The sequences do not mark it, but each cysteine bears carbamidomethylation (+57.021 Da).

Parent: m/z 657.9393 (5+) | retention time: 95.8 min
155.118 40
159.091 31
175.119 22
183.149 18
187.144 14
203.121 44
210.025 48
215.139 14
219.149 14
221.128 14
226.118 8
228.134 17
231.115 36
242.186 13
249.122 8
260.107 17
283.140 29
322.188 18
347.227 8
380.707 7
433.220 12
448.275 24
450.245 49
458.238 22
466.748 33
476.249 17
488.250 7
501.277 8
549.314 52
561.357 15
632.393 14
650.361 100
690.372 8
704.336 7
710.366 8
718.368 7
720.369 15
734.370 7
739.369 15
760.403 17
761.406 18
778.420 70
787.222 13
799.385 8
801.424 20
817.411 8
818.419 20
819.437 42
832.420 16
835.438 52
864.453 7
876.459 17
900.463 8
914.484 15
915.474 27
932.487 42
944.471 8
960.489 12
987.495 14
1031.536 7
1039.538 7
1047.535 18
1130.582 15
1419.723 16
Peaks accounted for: y1 +R 175.119, y2 +F 322.188, y3 +Q 450.245, y4 +V 549.314, y5 +T 650.361, y6 +Q 778.420, y7 +G 835.438, y8 +P 932.487, y8 2+ 466.748, y12 1419.723, y12 2+ 710.366, b2 +VM 231.115, b7 819.437, b9 +PM 1047.535, y3-NH3 433.220, y6-H2O 760.403, y6-H2O 2+ 380.707, y7-NH3 818.419, y8-H2O 914.484, y8-NH3 915.474, y8-NH3 2+ 458.238, y17-NH3 2+ 987.495, b4-NH3 2+ 228.134, b7-H2O 801.424, b10-H2O 1130.582, a2 203.121, internal TF-CO 221.128, internal IK 242.186, internal TF 249.122, internal PGQ 283.140, internal KPYS 476.249, internal PIYN 488.250, internal PMTFVQ 704.336
Candidate: VMIKPYSPMTFVQTDKPIYNPGQTVQFR
Match confidence: 0.90
Elemental formula: C151H233N37O41S2 | Monoisotopic mass: 3284.6726 Da | Precursor neutral mass: 3284.660 Da

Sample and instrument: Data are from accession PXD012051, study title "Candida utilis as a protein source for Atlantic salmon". Organism of origin: Salmo salar. Experimental condition: material: blood plasma. Digestion enzyme: trypsin. Tandem mass spectra were obtained on Q Exactive.